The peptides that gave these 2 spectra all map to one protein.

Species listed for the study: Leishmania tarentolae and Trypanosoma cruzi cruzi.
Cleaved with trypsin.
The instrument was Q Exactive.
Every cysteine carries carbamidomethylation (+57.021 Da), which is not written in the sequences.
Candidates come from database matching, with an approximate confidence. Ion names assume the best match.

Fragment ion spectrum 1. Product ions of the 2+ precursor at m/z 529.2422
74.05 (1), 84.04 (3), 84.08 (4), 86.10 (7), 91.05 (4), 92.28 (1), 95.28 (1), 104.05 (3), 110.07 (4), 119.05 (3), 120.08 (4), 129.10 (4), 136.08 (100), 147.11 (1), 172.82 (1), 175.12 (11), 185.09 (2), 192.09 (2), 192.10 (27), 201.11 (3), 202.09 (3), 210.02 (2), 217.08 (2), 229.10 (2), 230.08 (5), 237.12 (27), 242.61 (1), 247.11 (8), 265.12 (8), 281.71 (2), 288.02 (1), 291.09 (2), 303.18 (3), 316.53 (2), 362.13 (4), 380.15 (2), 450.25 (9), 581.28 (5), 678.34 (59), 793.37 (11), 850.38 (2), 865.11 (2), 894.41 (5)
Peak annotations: imm. Q-NH3 at 84.04 | imm. M at 104.05 | imm. F at 120.08 | imm. Y at 136.08 | y1 at 175.12 | internal PM-CO at 201.11 | internal TD at 217.08 | internal PM at 229.10 | a2 at 237.12 | b2-H2O at 247.11 | b2 at 265.12 | y2 at 303.18 | b3-H2O at 362.13 | b3 at 380.15 | y3 at 450.25 | y4 at 581.28 | y5 at 678.34 | y6 at 793.37 | y7 at 894.41
Best hit: YTDPMFQR
Match probability: 0.99
Other contenders: nothing close

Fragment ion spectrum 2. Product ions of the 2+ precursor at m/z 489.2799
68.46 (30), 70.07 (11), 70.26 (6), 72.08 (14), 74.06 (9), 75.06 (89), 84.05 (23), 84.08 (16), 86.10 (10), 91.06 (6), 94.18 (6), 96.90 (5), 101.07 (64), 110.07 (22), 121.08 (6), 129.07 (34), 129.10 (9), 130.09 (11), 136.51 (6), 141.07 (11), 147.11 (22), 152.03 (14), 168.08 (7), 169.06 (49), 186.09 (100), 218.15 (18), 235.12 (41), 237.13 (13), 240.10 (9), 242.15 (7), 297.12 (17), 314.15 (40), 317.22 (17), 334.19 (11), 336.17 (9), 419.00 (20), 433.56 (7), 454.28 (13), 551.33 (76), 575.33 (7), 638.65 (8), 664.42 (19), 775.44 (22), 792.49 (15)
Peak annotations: imm. P at 70.07 | imm. V at 72.08 | imm. Q-NH3 at 84.05 | imm. K-NH3 at 84.08 | imm. L/I at 86.10 | imm. Q at 101.07 | imm. H at 110.07 | y1-H2O at 129.10 | y1-NH3 at 130.09 | y1 at 147.11 | b2-H2O at 168.08 | b2-NH3 at 169.06 | b2 at 186.09 | y2 at 218.15 | internal PH at 235.12 | internal HV at 237.13 | internal QL at 242.15 | b3-NH3 at 297.12 | b3 at 314.15 | y3 at 317.22 | internal PHV at 334.19 | y4 at 454.28 | y5 at 551.33 | y6 at 664.42 | y7-NH3 at 775.44
Best hit: GQQLPHVAK
Match probability: 0.99
Other contenders: nothing close

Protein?
50s ribosomal protein L13-like protein (LtaPh_3436000, A0A640KTI1, Leishmania tarentolae).

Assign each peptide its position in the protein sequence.
GQQLPHVAK (51-59), YTDPMFQR (186-193).

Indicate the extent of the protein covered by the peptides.
In residues: 17 of 202, or 8%.